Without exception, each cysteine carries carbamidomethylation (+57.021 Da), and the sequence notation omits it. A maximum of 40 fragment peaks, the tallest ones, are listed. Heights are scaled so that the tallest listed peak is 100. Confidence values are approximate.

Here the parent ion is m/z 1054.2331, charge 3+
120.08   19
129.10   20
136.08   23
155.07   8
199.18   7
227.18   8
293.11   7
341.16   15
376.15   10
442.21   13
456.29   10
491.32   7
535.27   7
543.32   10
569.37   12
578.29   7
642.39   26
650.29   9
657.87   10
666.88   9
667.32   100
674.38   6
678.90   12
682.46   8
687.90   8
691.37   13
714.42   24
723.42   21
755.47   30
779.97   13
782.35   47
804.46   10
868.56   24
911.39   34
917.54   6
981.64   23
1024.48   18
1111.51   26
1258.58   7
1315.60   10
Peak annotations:
667.32,y6+
782.35,y7+
911.39,y8+
755.47,b7+
642.39,b6+
1111.51,y10+
714.42,b13-H2O++
868.56,b8+
981.64,b9+
136.08,Imm-Y
723.42,b13++
120.08,Imm-F
1024.48,y9+
341.16,y3+
779.97,b14++
442.21,y4+
678.90,b12-H2O++
1315.60,y12+
543.32,b5+
456.29,int(VKDL)
650.29,y6-NH3+
227.18,int(IL)
687.90,b12++
1258.58,y11+
491.32,b9++
535.27,int(PQTHA)
293.11,int(YE)
199.18,int(IL-CO)
Match: SVKDLVILLYETALLSSGFSLEDPQTHAN [99%]
Mods: none
Calculated mass: 3159.6340 Da
Explained intensity: 82%
Protein match: Heat shock protein HSP 90-alpha (HSP90AA1, P07900)
Residues: 658-686
Observed mass: 3159.677 Da
Termini: one end was not made by the enzyme

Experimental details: Taxon: Homo sapiens. The peptides result from digestion with trypsin. Acquired on Orbitrap Exploris 480.